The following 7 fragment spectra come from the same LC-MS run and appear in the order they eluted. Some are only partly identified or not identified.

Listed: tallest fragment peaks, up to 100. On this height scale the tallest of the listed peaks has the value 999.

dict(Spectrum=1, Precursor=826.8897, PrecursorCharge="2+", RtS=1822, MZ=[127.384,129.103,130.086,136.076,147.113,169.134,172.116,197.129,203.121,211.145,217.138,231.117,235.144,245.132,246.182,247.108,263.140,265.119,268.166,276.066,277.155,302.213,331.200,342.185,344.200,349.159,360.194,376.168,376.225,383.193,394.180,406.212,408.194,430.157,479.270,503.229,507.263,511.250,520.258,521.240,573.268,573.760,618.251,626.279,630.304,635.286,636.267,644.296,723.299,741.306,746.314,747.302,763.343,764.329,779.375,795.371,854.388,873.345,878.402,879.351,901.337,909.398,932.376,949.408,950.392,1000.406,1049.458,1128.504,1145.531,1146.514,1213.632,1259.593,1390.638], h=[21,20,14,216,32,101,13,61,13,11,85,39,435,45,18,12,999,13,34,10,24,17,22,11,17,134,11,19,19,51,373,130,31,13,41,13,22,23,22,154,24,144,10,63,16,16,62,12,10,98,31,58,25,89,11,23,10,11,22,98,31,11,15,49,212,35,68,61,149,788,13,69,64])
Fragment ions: 147.11 = y1 | 246.18 = y2 | 406.21 = y3 | 521.24 = y4 | 636.27 = y5 | 764.33 = y6 | 879.35 = y7 | 950.39 = y8 | 1049.46 = y9 | 1146.51 = y10 | 573.76 = y10^2 | 1259.59 = y11 | 630.30 = y11^2 | 1390.64 = y12 | 263.14 = b2 | 394.18 = b3 | 507.26 = b4 | 129.10 = y1-18 | 130.09 = y1-17 | 503.23 = y4-18 | 618.25 = y5-18 | 746.31 = y6-18 | 747.30 = y6-17 | 932.38 = y8-18 | 1128.50 = y10-18 | 376.17 = b3-18 | 235.14 = a2 | 479.27 = a4 | 169.13 = int PV-28 | 197.13 = int PV | 203.12 = int VM-28 | 211.15 = int LP | 217.14 = int ML-28 | 231.12 = int VM | 245.13 = int ML | 268.17 = int PVA | 276.07 = int N(deam)C(cam) | 342.19 = int MLP | 344.20 = int VML | 383.19 = int PVAD | 430.16 = int ADQD | 511.25 = int PVADQ | 626.28 = int PVADQD | 136.08 = immonium Y
Peptide call: YVMLPVADQDN(deam)C(cam)VK
How sure: almost certain, 98%
Not ruled out: none found
Precursor mass error: +3.8 ppm
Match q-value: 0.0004

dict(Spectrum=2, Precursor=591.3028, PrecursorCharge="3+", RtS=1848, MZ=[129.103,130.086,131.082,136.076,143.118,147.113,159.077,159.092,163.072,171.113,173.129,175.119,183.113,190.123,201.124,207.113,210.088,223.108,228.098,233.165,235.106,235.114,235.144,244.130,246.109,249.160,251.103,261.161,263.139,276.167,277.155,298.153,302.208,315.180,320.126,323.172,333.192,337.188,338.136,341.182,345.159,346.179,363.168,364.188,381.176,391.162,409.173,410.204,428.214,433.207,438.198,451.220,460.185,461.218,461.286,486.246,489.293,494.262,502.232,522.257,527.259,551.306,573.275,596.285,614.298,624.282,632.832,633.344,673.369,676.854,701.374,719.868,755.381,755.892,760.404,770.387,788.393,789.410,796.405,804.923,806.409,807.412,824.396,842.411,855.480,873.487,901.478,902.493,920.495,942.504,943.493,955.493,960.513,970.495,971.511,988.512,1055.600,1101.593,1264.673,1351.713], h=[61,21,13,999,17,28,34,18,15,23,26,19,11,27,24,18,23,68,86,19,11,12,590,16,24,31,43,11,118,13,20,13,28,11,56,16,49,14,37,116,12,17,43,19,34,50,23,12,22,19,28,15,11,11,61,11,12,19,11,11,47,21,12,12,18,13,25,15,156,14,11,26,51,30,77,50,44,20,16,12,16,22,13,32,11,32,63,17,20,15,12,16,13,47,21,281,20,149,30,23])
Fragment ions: 147.11 = y1 | 333.19 = y2 | 461.29 = y3 | 673.37 = y5 | 337.19 = y5^2 | 788.39 = y6 | 901.48 = y7 | 988.51 = y8 | 1101.59 = y9 | 551.31 = y9^2 | 1264.67 = y10 | 632.83 = y10^2 | 1351.71 = y11 | 719.87 = y12^2 | 755.38 = y13^2 | 804.92 = y14^2 | 263.14 = b2 | 129.10 = y1-18 | 130.09 = y1-17 | 315.18 = y2-18 | 770.39 = y6-18 | 970.50 = y8-18 | 486.25 = y8-17^2 | 796.41 = y14-17^2 | 235.14 = a2 | 131.08 = int AS-28 | 143.12 = int VA-28 | 159.08 = int AS | 171.11 = int VA | 173.13 = int LS-28 | 183.11 = int LS-18 | 201.12 = int LS | 223.11 = int SY-28 | 228.10 = int ASS-18 | 244.13 = int DK | 246.11 = int ASS | 249.16 = int YL-28 | 251.10 = int SY | 277.16 = int YL | 320.13 = int SSY-18 | 338.14 = int SSY | 341.18 = int PDK | 346.18 = int SYL-18 | 364.19 = int SYL | 409.17 = int ASSY | 451.22 = int SSYL | 527.26 = int PDKW | 136.08 = immonium Y | 159.09 = immonium W
Peptide call: YVASSYLSLS(fo)PDKWK
How sure: highly likely, 85%
Not ruled out: YVASSYLS(fo)LSPDKWK [less likely, 5%]
Positional isomers that this scan does not fully resolve.
Precursor mass error: +2.1 ppm

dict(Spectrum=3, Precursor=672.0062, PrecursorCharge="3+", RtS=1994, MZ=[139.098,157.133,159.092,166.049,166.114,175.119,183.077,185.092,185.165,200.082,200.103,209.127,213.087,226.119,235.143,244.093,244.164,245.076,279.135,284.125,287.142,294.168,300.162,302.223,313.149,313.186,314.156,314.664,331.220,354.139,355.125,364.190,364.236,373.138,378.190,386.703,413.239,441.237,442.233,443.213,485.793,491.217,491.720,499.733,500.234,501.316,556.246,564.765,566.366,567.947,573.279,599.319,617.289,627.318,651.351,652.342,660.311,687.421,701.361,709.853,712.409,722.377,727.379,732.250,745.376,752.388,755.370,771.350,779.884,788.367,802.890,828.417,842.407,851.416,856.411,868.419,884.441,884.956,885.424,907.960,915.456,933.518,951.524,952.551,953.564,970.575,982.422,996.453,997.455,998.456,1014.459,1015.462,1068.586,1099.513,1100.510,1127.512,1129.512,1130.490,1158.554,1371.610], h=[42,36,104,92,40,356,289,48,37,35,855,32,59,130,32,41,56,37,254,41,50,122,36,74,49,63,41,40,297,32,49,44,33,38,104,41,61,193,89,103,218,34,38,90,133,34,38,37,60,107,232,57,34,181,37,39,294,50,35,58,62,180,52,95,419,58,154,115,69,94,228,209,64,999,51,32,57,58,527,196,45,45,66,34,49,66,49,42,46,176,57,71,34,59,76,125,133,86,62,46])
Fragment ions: 175.12 = y1 | 331.22 = y2 | 166.11 = y2^2 | 970.58 = y8 | 485.79 = y8^2 | 652.34 = y11^2 | 709.85 = y12^2 | 745.38 = y13^2 | 802.89 = y14^2 | 851.42 = y15^2 | 567.95 = y15^3 | 907.96 = y16^2 | 200.10 = b2 | 313.19 = b3 | 712.41 = y6-17 | 1068.59 = y9-17 | 842.41 = y15-18^2 | 183.08 = b2-17 | 284.13 = int PDA
Peptide call: AQLPDAS(fo)SMDLQGLIDRR
How sure: more likely than not, 80%
Not ruled out: AQLPDASS(fo)MDLQGLIDRR [less likely, 5%]
Positional isomers that this scan does not fully resolve.

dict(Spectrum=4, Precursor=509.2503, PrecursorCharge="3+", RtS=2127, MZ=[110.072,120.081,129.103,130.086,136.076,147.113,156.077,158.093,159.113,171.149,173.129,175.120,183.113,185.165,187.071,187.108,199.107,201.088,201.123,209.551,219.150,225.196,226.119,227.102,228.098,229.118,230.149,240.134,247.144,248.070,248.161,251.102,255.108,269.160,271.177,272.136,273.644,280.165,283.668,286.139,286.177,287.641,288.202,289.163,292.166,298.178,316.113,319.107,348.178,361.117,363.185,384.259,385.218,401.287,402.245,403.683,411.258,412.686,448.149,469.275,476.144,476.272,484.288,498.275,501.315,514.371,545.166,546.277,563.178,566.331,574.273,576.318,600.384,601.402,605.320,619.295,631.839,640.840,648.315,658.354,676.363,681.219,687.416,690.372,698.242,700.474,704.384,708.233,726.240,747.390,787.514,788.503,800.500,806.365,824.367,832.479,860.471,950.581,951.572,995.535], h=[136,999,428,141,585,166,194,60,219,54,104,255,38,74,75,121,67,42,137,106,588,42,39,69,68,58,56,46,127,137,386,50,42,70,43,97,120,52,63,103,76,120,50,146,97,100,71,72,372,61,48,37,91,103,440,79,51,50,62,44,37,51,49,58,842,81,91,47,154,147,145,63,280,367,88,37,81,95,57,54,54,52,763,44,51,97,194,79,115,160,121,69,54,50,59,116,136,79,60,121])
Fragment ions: 175.12 = y1 | 289.16 = y2 | 402.25 = y3 | 501.32 = y4 | 600.38 = y5 | 687.42 = y6 | 800.50 = y7 | 248.07 = b2 | 319.11 = b3 | 448.15 = b4 | 563.18 = b5 | 726.24 = b6 | 158.09 = y1-17 | 272.14 = y2-17 | 385.22 = y3-17 | 484.29 = y4-17 | 545.17 = b5-18 | 708.23 = b6-18 | 698.24 = a6 | 286.18 = int SVV | 316.11 = int AED | 361.12 = int C(cam)AE | 476.14 = int C(cam)AED | 136.08 = immonium Y
Peptide call: SC(cam)AEDYLSVVLNR
How sure: almost certain, 99%
Not ruled out: none found
Precursor mass error: +3.2 ppm
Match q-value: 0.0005

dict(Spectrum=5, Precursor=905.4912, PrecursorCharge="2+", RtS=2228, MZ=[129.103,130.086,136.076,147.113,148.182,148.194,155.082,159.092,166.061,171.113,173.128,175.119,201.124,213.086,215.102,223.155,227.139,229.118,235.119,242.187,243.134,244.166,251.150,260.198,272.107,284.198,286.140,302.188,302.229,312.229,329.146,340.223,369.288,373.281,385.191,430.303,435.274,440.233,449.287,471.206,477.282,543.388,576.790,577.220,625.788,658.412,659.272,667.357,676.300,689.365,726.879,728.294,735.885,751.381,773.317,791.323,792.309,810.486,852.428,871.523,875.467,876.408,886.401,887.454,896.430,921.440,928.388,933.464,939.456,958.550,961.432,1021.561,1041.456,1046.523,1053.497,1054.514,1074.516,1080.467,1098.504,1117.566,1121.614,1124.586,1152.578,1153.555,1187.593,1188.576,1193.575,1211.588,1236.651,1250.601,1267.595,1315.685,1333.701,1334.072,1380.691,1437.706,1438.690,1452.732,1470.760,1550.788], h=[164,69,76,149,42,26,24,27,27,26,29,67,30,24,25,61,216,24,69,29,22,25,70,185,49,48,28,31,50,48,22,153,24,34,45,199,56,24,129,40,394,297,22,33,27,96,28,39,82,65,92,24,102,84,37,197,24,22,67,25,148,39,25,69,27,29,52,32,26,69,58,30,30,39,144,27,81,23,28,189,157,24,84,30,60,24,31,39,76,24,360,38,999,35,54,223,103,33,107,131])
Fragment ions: 147.11 = y1 | 260.20 = y2 | 373.28 = y3 | 430.30 = y4 | 543.39 = y5 | 658.41 = y6 | 871.52 = y8 | 958.55 = y9 | 1121.61 = y10 | 1236.65 = y11 | 1333.70 = y12 | 667.36 = y12^2 | 1470.76 = y13 | 735.89 = y13^2 | 227.14 = b2 | 340.22 = b3 | 477.28 = b4 | 689.37 = b6 | 852.43 = b7 | 939.46 = b8 | 1053.50 = b9 | 1152.58 = b10 | 576.79 = b10^2 | 1267.60 = b11 | 1380.69 = b12 | 1437.71 = b13 | 1550.79 = b14 | 129.10 = y1-18 | 130.09 = y1-17 | 242.19 = y2-18 | 1315.69 = y12-18 | 1452.73 = y13-18 | 726.88 = y13-18^2 | 921.44 = b8-18 | 625.79 = b11-17^2 | 312.23 = a3 | 449.29 = a4 | 171.11 = int IG | 201.12 = int DI-28 | 213.09 = int PD | 215.10 = int VD | 223.16 = int LH-28 | 229.12 = int DI | 235.12 = int HP | 251.15 = int LH | 284.20 = int IGL | 286.14 = int DIG | 329.15 = int NVD | 136.08 = immonium Y
Peptide call: (fo)-VVLHPDYSNVDIGLIK
How sure: highly likely, 85%
Not ruled out: none found
Precursor mass error: +0.3 ppm
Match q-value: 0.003

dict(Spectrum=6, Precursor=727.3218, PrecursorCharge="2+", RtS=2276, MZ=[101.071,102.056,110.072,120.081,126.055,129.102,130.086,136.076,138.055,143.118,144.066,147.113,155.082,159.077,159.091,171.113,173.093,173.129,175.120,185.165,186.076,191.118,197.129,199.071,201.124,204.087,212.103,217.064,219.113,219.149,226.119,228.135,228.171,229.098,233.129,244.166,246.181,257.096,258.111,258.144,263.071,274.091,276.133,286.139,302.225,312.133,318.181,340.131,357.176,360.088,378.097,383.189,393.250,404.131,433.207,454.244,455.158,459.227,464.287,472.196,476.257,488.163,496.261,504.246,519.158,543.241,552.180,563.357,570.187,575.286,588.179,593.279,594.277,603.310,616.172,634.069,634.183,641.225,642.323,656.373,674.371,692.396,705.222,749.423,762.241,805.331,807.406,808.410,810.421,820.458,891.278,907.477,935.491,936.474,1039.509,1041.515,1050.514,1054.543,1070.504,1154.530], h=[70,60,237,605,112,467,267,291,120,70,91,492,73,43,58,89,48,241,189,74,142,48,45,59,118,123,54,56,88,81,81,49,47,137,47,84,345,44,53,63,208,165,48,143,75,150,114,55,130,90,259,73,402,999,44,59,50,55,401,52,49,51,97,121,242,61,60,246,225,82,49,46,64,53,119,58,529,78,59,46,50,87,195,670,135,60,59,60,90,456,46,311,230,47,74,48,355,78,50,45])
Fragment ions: 147.11 = y1 | 246.18 = y2 | 393.25 = y3 | 464.29 = y4 | 563.36 = y5 | 692.40 = y6 | 749.42 = y7 | 820.46 = y8 | 935.49 = y9 | 1050.51 = y10 | 257.10 = b2 | 404.13 = b3 | 519.16 = b4 | 634.18 = b5 | 705.22 = b6 | 762.24 = b7 | 891.28 = b8 | 129.10 = y1-18 | 130.09 = y1-17 | 228.17 = y2-18 | 340.13 = b3-64 | 455.16 = b4-64 | 570.19 = b5-64 | 616.17 = b5-18 | 641.23 = b6-64 | 229.10 = a2 | 143.12 = int VA-28 | 171.11 = int VA | 191.12 = int AF-28 | 219.11 = int AF | 258.11 = int AGE | 263.07 = int M(ox)D | 286.14 = int GEV | 318.18 = int VAF | 357.18 = int AGEV | 378.10 = int M(ox)DD | 102.06 = immonium E | 120.08 = immonium F
Peptide call: C(pyrocam)LM(ox)DDAGEVAFVK
How sure: more likely than not, 75%
Not ruled out: none found

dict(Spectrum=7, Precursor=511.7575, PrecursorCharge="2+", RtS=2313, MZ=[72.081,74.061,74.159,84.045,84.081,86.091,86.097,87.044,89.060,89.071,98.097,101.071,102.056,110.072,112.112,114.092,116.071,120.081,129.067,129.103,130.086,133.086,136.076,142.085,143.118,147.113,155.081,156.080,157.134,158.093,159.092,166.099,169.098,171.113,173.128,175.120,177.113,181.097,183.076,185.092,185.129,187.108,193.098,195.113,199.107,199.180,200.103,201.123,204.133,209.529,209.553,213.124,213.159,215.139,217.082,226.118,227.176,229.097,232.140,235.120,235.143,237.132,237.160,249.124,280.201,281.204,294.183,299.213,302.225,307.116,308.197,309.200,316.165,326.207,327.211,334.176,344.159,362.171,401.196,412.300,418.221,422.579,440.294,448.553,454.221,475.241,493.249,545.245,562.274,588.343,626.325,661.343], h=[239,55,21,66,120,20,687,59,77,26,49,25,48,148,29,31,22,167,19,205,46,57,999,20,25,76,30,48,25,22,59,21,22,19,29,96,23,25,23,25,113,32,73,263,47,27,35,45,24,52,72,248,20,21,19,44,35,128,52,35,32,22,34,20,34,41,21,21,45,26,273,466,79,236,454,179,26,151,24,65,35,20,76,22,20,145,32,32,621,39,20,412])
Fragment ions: 175.12 = y1 | 232.14 = y2 | 418.22 = y3 | 475.24 = y4 | 562.27 = y5 | 661.34 = y6 | 142.09 = b1 | 199.11 = b2 | 362.17 = b3 | 158.09 = y1-17 | 401.20 = y3-17 | 545.25 = y5-17 | 181.10 = b2-18 | 344.16 = b3-18 | 114.09 = a1 | 171.11 = a2 | 334.18 = a3 | 169.10 = int VS-18 | 187.11 = int VS | 72.08 = immonium V | 86.10 = immonium L/I | 136.08 = immonium Y | 159.09 = immonium W
Peptide call: (fo)-IGYVSGWGR
How sure: highly likely, 85%
Not ruled out: none found
Precursor mass error: +2.3 ppm
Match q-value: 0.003

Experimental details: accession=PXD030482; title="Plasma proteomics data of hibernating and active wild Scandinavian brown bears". Organism(s): Ursus arctos arctos. Sample conditions: material: blood plasma (EDTA); extract: 50K MWCO filter permeate. The proteins underwent trypsin digestion. Fragmentation by HCD; spectra measured on Q Exactive HF.